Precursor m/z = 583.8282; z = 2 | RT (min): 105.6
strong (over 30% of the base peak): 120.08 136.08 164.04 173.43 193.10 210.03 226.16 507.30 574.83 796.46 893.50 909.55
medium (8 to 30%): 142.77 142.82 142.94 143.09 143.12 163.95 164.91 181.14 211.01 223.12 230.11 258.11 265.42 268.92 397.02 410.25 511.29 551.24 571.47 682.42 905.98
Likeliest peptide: QEINTLLEAK[+8.0142]
Estimated confidence: 0.65
Competing matches: -
Fragment ions: [(226.16, "y2"), (682.42, "y6"), (796.46, "y7"), (909.55, "y8"), (258.11, "b2"), (511.29, "y9-NH3²⁺"), (230.11, "a2"), (574.83, "prec-H2O²⁺")]

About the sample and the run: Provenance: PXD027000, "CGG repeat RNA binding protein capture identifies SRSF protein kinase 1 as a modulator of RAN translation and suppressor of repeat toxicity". Sample source (organism): Homo sapiens. The study captures proteins bound to CGG repeat RNA inside cells to find regulators of repeat-associated non-AUG (RAN) translation in FXTAS. HEK293T cells were SILAC-labelled, with light cells expressing a PP7-tagged AUG-nLuc control RNA, medium cells a CGG100 repeat RNA and heavy cells a GGGGCC70 repeat RNA. Tagged RNAs were pulled down via FLAG-tagged PP7 coat protein under basal conditions or after thapsigargin-induced stress, in two independent experiments. Sample details: strain: HEK293T; material: cells; extract: FLAG pull-down of PP7-tagged RNA. Peptides were generated by digestion with trypsin. Fragmentation: HCD; instrument: Orbitrap Fusion.